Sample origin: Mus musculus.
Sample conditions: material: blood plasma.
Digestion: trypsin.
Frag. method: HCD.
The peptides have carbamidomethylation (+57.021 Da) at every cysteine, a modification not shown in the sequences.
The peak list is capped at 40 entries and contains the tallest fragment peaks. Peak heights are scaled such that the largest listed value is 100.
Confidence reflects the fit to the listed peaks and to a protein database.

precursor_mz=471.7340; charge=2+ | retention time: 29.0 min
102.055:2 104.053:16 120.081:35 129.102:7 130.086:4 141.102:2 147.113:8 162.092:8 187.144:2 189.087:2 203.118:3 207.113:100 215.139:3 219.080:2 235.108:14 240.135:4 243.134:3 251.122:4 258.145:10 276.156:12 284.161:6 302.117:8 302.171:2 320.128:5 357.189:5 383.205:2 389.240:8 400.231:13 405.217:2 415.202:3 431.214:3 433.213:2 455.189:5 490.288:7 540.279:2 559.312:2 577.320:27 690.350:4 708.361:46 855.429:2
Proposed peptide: SFMSTLEK
ID confidence: confident
Modifications: none; Molecular formula: C41H67N9O14S; Theoretical neutral mass: 941.4528 Da; Precursor error: +0.7 ppm; Matched intensity: 87%; Bond coverage: 7 of 7; Protein match: Apolipoprotein A-IV (Apoa4, P06728); Protein positions: 353-360; Observed mass: 941.453 Da; Termini: one end was not made by the enzyme
Assignments: 207.113 -> a(2); 708.361 -> y(6); 120.081 -> F immonium; 577.320 -> y(5); 104.053 -> M immonium; 235.108 -> b(2); 276.156 -> y(2); 258.145 -> y(2)-H2O; 389.240 -> y(3); 147.113 -> y(1); 302.117 -> int MST-H2O; 129.102 -> y(1)-H2O; 490.288 -> y(4); 284.161 -> int STL-H2O; 320.128 -> int MST; 690.350 -> y(6)-H2O; 130.086 -> y(1)-NH3; 215.139 -> int TL; 431.214 -> int STLE; 243.134 -> int LE; 187.144 -> int TL-CO; 855.429 -> y(7); 559.312 -> y(5)-H2O; 433.213 -> int MSTL; 302.171 -> int STL; 189.087 -> int ST; 102.055 -> E immonium; 219.080 -> int MS